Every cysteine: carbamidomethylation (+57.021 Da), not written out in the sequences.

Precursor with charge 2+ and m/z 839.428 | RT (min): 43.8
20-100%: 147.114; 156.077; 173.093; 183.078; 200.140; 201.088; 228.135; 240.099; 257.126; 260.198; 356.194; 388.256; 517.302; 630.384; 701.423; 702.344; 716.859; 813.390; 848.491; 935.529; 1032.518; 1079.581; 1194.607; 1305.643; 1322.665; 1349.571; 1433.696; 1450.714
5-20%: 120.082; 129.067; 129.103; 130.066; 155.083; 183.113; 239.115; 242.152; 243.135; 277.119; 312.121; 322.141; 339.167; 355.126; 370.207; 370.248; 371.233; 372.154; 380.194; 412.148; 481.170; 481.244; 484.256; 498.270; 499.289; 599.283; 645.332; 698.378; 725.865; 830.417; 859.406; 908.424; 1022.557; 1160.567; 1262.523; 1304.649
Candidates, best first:
1. NLQQDGSSFALEQLK 99%
Mods: none; Molecular formula: C72H116N20O26; Intensity explained: 69%; Bonds covered: 13 of 14
Fragment annotation: 147.114 [y1], 260.198 [y2], 388.256 [y3], 517.302 [y4], 630.384 [y5], 701.423 [y6], 848.491 [y7], 935.529 [y8], 1022.557 [y9], 1079.581 [y10], 1194.607 [y11], 1322.665 [y12], 1450.714 [y13], 725.865 [y13(2+)], 228.135 [b2], 356.194 [b3], 484.256 [b4], 599.283 [b5], 129.103 [y1-H2O], 370.248 [y3-H2O], 371.233 [y3-NH3], 499.289 [y4-H2O], 1304.649 [y12-H2O], 1305.643 [y12-NH3], 1433.696 [y13-NH3], 716.859 [y13-H2O(2+)], 339.167 [b3-NH3], 200.140 [a2], 830.417 [parent-H2O(2+)], 242.152 [internal LQ], 243.135 [internal LE], 257.126 [internal QQ], 322.141 [internal SSF], 372.154 [internal QQD], 120.082 [Imm-F]

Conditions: The sample analysed here came from Homo sapiens. Frag. method: HCD.